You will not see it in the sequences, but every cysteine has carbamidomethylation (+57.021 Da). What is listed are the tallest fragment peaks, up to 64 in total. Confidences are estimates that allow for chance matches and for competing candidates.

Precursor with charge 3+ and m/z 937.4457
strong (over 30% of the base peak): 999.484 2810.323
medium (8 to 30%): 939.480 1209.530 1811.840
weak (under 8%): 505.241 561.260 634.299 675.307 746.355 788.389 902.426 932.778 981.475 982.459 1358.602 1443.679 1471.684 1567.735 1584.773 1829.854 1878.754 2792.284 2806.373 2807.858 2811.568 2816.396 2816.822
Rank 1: unknown

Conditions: The sample was taken from Homo sapiens. Sample details: strain: Caco-2; material: cells. The proteins underwent trypsin digestion. Instrument | Q Exactive. Fragment m/z values are singly charged equivalents where a charge could be assigned, and as recorded otherwise.